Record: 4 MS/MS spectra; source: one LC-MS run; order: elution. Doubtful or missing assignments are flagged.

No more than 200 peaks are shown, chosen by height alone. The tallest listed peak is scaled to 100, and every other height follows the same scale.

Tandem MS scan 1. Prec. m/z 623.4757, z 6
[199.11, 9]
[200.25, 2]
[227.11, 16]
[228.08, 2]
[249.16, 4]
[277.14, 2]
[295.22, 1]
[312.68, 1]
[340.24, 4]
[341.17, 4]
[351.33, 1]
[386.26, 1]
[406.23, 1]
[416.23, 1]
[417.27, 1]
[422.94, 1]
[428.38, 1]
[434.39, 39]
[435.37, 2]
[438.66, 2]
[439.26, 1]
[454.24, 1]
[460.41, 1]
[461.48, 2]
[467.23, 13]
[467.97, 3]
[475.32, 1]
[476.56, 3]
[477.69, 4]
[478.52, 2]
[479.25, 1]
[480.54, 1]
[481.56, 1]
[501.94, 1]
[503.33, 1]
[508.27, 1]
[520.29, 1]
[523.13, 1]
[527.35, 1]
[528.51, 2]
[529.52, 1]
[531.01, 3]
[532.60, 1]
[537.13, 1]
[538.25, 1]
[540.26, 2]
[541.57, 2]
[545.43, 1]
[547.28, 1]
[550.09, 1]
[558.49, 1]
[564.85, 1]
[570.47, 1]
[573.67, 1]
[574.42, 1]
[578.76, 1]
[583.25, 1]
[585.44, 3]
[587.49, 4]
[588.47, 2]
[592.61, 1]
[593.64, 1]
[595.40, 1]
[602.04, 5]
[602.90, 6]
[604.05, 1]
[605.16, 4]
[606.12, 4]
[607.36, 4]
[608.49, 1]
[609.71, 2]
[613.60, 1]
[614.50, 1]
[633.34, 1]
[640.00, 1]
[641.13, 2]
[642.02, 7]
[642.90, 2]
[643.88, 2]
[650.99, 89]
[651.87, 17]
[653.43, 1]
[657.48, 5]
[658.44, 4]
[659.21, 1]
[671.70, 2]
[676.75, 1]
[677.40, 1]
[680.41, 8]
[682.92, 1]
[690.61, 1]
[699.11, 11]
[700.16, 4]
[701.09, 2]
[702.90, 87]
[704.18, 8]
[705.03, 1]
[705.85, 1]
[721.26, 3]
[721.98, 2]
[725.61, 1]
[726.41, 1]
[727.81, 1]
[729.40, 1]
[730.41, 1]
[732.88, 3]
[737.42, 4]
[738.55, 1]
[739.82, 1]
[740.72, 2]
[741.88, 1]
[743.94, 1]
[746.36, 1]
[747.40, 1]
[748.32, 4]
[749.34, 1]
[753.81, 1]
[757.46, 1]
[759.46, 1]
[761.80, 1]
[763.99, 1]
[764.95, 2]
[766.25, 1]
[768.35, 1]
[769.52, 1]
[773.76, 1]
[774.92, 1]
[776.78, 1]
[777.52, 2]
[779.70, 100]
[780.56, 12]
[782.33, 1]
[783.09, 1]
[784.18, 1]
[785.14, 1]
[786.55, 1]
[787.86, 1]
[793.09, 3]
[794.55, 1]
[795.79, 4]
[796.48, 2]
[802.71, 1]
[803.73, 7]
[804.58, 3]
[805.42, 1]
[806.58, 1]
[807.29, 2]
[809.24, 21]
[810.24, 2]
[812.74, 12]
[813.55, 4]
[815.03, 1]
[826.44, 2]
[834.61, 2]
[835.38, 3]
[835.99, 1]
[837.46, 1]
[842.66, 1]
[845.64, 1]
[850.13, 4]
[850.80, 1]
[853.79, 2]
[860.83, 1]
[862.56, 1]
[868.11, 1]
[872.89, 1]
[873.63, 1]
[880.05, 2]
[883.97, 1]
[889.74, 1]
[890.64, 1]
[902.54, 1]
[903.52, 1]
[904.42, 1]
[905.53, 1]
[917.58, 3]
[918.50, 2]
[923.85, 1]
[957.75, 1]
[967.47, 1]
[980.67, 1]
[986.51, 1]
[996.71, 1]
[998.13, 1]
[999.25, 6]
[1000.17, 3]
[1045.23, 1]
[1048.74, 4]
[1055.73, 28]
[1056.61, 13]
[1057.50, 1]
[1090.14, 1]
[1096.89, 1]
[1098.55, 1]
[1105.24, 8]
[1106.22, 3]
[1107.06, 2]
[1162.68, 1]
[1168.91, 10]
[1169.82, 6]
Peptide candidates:
- IILYENPNFTGKKMEIVDDDVPSFHAHGYQEK via the M+1 peak - more likely than not
Peaks accounted for:
a2	199.11
b2	227.11
b3	340.24
y11^2	650.99
b18^3	702.90
b20^3	779.70
b21^3	812.74
b20^2	1168.91

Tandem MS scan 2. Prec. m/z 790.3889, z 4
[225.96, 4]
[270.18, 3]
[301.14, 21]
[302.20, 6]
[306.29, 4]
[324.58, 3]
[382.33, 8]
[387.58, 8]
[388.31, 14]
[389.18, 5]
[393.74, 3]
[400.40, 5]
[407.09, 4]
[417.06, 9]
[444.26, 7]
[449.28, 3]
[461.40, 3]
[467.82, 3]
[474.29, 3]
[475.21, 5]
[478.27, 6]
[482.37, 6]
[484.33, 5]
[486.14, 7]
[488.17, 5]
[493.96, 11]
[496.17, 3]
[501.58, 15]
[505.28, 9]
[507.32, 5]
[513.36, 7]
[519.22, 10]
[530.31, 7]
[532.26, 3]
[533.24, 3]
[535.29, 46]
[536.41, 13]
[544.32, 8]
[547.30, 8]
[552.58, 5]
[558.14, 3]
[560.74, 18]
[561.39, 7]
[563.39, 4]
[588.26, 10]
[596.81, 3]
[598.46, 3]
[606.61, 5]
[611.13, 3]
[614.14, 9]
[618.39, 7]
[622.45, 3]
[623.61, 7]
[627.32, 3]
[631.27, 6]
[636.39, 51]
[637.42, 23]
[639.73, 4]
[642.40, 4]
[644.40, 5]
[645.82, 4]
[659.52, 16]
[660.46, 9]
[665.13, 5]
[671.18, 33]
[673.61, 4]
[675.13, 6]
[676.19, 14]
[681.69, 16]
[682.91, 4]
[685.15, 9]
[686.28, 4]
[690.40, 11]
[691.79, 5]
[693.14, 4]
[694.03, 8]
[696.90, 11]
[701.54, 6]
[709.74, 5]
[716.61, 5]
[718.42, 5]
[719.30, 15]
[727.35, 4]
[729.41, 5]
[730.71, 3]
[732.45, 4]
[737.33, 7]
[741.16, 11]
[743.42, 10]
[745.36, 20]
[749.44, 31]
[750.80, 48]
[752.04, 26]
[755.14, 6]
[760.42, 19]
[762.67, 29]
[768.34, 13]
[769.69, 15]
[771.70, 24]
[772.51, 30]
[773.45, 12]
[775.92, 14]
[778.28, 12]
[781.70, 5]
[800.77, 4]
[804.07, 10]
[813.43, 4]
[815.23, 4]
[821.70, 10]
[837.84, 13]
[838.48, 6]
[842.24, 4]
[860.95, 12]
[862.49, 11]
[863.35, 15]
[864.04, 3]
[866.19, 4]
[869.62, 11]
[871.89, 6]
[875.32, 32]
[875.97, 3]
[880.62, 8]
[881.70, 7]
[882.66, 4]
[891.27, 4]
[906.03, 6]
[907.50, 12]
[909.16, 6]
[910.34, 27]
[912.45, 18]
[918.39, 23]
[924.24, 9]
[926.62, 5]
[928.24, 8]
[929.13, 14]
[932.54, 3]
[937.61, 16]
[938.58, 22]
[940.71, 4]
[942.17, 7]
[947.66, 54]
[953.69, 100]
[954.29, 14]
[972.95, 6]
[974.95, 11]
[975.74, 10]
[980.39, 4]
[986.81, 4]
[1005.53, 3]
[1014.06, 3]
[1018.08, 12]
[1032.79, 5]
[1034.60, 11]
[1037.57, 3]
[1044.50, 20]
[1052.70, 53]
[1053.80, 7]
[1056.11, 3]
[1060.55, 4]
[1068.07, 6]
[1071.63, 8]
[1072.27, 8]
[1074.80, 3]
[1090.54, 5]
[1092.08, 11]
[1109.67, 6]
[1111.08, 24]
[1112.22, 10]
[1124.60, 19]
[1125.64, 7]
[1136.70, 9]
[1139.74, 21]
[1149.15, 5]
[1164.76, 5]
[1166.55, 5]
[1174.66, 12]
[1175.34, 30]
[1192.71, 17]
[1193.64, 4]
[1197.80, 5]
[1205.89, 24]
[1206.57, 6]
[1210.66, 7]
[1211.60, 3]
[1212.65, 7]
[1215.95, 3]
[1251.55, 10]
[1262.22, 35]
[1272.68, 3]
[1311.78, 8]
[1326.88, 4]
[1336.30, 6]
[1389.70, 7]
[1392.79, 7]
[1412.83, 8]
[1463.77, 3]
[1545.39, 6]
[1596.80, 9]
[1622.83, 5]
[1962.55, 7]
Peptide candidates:
- RYRLPSNVDQSALSC[Carbamidomethyl]SLSADGMLTFSGPK via the M+1 peak - about even
- RYRLPSNVDQ[Deamidated]SALSC[Carbamidomethyl]SLSADGMLTFSGPK - less likely
- RYRLPSN[Deamidated]VDQSALSC[Carbamidomethyl]SLSADGMLTFSGPK - less likely
Peaks accounted for, assuming the first:
y3	301.14
y4	388.31
y4 13C	389.18
b8^2	493.96
y5	535.29
y5 13C	536.41
y6	636.39
y6 13C	637.42
y14-H2O^2 or b19-H2O^3	696.90
y7-NH3	732.45
y7	749.44
b13^2	750.80
b22^3	804.07
y8-H2O	862.49
b24^3	875.32
y18-H2O^2	912.45
b25^3	924.24
y9	937.61
b17^2	974.95
b18^2	1018.08
y10-H2O	1034.60
b19-H2O^2	1044.50
y10	1052.70
y10 13C	1053.80
b20^2	1111.08
b21^2	1139.74
y12	1210.66
b10-NH3	1212.65

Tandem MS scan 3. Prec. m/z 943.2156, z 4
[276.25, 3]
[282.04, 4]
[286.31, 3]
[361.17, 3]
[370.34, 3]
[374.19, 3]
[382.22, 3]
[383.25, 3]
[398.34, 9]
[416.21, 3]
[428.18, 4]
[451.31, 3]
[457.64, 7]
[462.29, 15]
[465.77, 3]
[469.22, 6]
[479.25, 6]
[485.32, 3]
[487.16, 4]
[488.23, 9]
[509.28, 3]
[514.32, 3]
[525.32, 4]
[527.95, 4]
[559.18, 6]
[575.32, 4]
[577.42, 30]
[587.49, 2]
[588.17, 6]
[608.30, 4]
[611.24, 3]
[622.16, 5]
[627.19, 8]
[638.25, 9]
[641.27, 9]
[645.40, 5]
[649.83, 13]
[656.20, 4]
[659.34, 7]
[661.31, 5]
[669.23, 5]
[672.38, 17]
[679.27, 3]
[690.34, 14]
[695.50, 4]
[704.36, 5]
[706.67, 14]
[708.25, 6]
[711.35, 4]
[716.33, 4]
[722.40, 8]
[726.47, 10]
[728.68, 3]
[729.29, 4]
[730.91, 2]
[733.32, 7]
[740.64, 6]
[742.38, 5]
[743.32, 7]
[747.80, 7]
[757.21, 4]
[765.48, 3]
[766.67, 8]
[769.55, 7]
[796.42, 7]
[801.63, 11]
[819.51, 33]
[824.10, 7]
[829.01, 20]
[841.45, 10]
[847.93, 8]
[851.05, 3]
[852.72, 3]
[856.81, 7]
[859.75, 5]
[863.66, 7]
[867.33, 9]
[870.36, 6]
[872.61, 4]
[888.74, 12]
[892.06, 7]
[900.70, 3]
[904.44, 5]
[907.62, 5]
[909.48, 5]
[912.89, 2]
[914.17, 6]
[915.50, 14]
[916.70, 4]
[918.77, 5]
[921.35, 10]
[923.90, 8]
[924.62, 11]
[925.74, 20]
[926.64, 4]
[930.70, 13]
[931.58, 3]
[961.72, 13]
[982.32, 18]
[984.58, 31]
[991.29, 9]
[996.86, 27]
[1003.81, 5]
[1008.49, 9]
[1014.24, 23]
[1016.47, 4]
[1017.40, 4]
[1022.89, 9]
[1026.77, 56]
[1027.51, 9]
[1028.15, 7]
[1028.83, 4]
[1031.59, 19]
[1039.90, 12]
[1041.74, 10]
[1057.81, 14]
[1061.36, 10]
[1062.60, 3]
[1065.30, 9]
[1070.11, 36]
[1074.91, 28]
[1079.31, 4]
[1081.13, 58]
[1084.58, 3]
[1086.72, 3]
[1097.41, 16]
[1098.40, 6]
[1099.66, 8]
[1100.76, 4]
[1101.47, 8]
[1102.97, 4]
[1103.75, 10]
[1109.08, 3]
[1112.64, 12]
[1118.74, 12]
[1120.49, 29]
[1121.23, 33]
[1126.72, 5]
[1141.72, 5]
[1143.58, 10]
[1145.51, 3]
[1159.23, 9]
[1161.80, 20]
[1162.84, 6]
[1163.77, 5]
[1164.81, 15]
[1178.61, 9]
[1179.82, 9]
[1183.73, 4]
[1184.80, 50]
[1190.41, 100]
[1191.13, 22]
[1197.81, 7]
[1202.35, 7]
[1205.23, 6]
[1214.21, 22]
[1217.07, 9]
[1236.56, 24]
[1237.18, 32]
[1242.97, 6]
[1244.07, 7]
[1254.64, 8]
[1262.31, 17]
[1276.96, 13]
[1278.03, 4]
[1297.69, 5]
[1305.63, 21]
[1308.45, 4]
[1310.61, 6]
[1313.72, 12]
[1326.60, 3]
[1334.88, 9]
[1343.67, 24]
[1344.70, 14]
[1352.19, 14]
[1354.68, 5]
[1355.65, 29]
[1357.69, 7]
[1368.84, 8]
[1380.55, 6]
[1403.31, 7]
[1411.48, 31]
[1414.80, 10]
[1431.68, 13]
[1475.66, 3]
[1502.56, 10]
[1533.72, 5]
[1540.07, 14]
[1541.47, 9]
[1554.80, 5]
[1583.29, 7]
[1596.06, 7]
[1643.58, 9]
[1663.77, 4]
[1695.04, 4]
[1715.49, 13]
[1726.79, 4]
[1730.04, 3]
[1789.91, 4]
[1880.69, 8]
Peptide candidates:
- SISGALASDLGKNEWTSYYEEVAHVLEELDTTIK via the M+1 peak - more likely than not
- SISGALASDLGKN[Deamidated]EWTSYYEEVAHVLEELDTTIK - less likely
The extra dalton could be deamidation or an isotope peak.
Peaks accounted for, assuming the first:
y3	361.17
b5	416.21
y4	462.29
y5	577.42
b14^2 or y6-H2O	672.38
y6	690.34
y7	819.51
b10	915.50
b27^3	984.58
y17^2	1026.77
b28^3	1027.51
y18^2	1070.11
y28^3	1081.13
y29^3	1118.74
y19^2	1120.49
y32^3	1190.41
b23^2	1236.56
y11	1297.69
b14	1343.67
b14 13C	1344.70
y12	1368.84
b26^2	1411.48

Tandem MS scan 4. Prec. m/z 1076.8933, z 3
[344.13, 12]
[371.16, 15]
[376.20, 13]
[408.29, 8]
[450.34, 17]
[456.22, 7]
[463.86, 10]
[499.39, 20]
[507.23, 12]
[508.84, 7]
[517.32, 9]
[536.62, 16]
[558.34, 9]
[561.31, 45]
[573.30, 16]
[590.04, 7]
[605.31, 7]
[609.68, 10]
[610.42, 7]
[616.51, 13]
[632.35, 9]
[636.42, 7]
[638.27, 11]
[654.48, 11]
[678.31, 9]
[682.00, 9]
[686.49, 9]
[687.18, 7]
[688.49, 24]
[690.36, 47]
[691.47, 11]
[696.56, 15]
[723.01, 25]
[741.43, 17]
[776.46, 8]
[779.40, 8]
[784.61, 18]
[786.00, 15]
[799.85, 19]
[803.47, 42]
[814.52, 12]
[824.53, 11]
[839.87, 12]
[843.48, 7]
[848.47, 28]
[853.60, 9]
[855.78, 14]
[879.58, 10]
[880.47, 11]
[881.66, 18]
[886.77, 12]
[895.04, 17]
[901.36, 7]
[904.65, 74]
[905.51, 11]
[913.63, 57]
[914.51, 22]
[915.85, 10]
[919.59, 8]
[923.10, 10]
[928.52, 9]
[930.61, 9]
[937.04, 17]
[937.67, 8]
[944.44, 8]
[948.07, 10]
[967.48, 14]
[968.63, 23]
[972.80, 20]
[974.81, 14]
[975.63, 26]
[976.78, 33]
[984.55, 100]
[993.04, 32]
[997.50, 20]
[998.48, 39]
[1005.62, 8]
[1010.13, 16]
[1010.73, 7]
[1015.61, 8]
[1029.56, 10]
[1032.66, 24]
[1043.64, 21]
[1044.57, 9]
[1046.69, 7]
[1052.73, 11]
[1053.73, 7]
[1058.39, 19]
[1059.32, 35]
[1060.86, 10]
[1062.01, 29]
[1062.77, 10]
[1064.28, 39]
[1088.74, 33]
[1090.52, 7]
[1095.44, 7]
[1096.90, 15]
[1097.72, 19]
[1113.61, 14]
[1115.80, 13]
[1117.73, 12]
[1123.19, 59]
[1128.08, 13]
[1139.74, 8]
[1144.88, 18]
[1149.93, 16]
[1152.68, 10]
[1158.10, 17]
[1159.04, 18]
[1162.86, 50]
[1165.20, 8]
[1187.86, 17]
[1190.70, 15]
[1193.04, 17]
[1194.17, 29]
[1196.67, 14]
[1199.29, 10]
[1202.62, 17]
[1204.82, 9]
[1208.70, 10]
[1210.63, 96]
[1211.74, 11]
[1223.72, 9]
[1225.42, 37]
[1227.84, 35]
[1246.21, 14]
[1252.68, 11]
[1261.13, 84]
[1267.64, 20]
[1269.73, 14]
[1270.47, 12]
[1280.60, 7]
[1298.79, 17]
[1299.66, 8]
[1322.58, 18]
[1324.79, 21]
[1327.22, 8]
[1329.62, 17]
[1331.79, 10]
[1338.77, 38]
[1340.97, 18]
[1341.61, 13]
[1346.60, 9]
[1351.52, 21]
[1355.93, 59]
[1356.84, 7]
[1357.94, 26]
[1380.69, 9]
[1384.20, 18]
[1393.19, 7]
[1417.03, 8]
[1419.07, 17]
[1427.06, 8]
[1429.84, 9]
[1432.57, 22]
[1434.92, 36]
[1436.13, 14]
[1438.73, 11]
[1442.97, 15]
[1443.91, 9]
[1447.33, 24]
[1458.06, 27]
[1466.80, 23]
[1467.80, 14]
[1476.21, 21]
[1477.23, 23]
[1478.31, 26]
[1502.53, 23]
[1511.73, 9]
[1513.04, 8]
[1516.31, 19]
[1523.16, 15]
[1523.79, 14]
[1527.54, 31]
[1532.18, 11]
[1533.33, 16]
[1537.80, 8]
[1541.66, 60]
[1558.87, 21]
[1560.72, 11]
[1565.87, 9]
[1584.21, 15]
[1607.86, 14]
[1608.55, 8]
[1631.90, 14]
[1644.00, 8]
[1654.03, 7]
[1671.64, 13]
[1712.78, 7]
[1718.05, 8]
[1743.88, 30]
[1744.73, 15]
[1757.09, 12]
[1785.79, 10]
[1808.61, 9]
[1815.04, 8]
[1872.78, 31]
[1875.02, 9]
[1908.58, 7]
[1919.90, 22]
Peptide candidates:
- AEGVAEATLAALLQQGFDSPAVLATLEDADIK via the M+1 peak - highly likely
Peaks accounted for:
y5	561.31
b7-H2O	610.42
y6	690.36
y6 13C	691.47
y7	803.47
y17^2	881.66
y8	904.65
y8 13C	905.51
b10	913.63
b10 13C	914.51
y9	975.63
b20-H2O^2	976.78
b11	984.55
y10	1088.74
b12	1097.72
y22^2	1158.10
b24^2	1162.86
y11	1187.86
b13	1210.63
b13 13C	1211.74
b26^2	1269.73
b14	1338.77
y13	1355.93
y13 13C	1356.84
y14	1442.97
y14 13C	1443.91
b15	1466.80
b15 13C	1467.80
b16	1523.79
b31^2	1541.66

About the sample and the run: Sample from Rattus norvegicus. Retina proteins trypsin-digested, C18 cleanup; nanoLC (bioZen Peptide XB-C18, 15 cm, 100 min gradient) on LTQ Orbitrap Velos Pro, data-dependent acquisition, Orbitrap MS1 at 60,000, ion-trap CID MS/MS; label-free spectral counting. The sample: strain: Brown Norway; material: retina. The digest was prepared with trypsin. Mass spectrometer: LTQ Orbitrap Velos. Fragment tolerance: 0.5 m/z.